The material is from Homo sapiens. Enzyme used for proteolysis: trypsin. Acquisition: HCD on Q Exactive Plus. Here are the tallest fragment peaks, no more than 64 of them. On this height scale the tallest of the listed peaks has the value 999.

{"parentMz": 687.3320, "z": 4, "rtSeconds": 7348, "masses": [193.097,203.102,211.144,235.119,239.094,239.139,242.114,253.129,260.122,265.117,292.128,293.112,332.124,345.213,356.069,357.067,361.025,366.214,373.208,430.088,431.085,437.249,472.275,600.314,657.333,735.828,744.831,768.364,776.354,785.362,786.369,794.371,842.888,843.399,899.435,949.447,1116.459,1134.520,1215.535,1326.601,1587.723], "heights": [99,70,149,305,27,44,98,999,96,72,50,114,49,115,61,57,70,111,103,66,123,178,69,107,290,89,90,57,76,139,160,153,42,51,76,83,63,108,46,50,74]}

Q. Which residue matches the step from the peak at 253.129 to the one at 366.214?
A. The gap equals 113.085 and corresponds to leucine or isoleucine (L/I), which has a residue mass of 113.084.

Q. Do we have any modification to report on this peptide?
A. Yes, modified as follows: oxidation on M6.

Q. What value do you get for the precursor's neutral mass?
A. M = (m/z − 1.00728) × 4 = 2745.299 Da.

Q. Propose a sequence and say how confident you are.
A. TTGIVM(+15.99)DSGDGVTHTVPIYEGYALPH [near certain, 98%]

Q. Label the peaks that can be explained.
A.
  253.13 y2 +PH
  366.21 y3 +L
  437.25 y4 +A
  600.31 y5 +Y
  657.33 y6 +G
  786.37 y7 +E
  949.45 y8 +Y
  203.10 b2 +TT
  260.12 b3 +G
  373.21 b4 +I
  472.28 b5 +V
  744.83 b15^2
  1587.72 b16 +V
  794.37 b16^2
  842.89 b17^2 +P
  899.44 b18^2 +I
  235.12 y2-H2O
  768.36 y7-H2O
  242.11 b3-H2O
  735.83 b15-H2O^2
  785.36 b16-H2O^2
  345.21 a4
  211.14 internal PI
  265.12 internal YE-CO
  292.13 internal GYA
  293.11 internal YE

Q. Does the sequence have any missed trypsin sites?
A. Missed cleavages: none.

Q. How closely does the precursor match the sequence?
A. Theory gives m/z 687.3312; the error is then +1.2 ppm.

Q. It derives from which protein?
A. Actin, cytoplasmic 2 (ACTG1, P63261), residues 148 to 173 (other genes whose proteins hold it: 1).